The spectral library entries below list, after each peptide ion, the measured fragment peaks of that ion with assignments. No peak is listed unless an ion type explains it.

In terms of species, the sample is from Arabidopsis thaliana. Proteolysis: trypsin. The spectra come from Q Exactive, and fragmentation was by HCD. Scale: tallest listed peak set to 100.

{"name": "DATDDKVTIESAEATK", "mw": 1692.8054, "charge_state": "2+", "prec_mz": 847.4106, "ions": [[129.102,90,"y1-H2O"],[147.113,57,"y1"],[159.077,19,"a2"],[187.072,52,"b2"],[248.162,25,"y2"],[270.111,19,"b3-H2O"],[288.120,15,"b3"],[319.199,28,"y3"],[332.112,17,"TDD internal"],[735.348,18,"y7"],[745.341,56,"b7"],[949.485,100,"y9"],[1048.562,29,"y10"]]}
Certainty: almost certain

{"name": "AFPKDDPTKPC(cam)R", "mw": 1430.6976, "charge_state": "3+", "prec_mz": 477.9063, "ions": [[120.081,100,"immonium F"],[158.092,7,"y1-NH3"],[175.119,81,"y1"],[191.118,66,"a2"],[219.112,6,"b2"],[379.702,36,"y6(2+)"],[405.207,8,"y10(3+)"],[432.203,58,"y3"],[456.209,37,"PKDD internal"],[494.732,10,"y8(2+)"],[558.780,9,"y9(2+)"],[560.303,9,"y4"],[607.301,13,"y10(2+)"],[661.348,23,"y5"],[758.397,70,"y6"]]}
Certainty: almost certain

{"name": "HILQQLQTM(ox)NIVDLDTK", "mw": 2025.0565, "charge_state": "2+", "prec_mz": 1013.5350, "ions": [[129.102,11,"y1-H2O"],[147.113,12,"y1"],[223.155,100,"a2"],[248.160,52,"y2"],[251.150,82,"b2"],[346.224,49,"b3-H2O"],[363.189,17,"y3"],[364.233,9,"b3"],[476.272,27,"y4"],[591.295,14,"y5"],[620.353,28,"b5"],[917.495,11,"y8"]]}
Certainty: almost certain

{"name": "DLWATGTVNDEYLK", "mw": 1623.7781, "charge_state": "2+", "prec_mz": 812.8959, "ions": [[129.103,4,"y1-H2O"],[130.085,3,"y1-NH3"],[136.075,5,"immonium Y"],[147.112,5,"y1"],[159.092,100,"immonium W"],[201.124,22,"a2"],[229.117,4,"b2"],[230.130,4,"WA-CO internal"],[258.122,4,"WA internal"],[260.197,4,"y2"],[359.171,4,"WAT internal"],[415.198,18,"b3"],[423.262,6,"y3"],[486.230,4,"b4"],[552.302,4,"y4"],[781.374,13,"y6"],[1038.506,12,"y9"],[1139.556,14,"y10"],[1210.579,7,"y11"]]}
Certainty: almost certain

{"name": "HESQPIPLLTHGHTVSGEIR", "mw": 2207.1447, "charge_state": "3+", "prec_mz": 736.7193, "ions": [[175.120,30,"y1"],[183.149,43,"PI-CO internal"],[195.087,13,"HG internal"],[211.145,29,"PI internal"],[216.098,28,"SQ internal"],[239.114,50,"a2"],[249.098,28,"b2-H2O"],[267.109,100,"b2"],[288.204,47,"y2"],[313.152,5,"SQP internal"],[324.228,14,"IPL internal"],[336.132,7,"b3-H2O"],[339.203,4,"QPI internal"],[354.142,15,"b3"],[421.281,4,"PIPL internal"],[425.274,5,"PLLT internal"],[464.192,13,"b4-H2O"],[482.199,27,"b4"],[546.782,11,"y10(2+)"],[561.300,16,"y5"],[597.304,6,"y11(2+)"],[653.850,6,"y12(2+)"],[660.371,16,"y6"],[692.341,20,"b6"],[749.914,18,"y14-H2O(2+)"],[758.914,77,"y14(2+)"],[761.420,29,"y7"],[863.984,13,"y16(2+)"],[864.486,19,"y16(2+)+i"],[898.470,23,"y8"],[919.504,12,"y17-NH3(2+)"],[955.494,58,"y9"],[1092.557,26,"y10"],[1098.603,6,"b10-H2O"],[1193.586,22,"y11"],[1306.704,5,"y12"],[1419.785,6,"y13"],[1516.823,52,"y14"]]}
Certainty: almost certain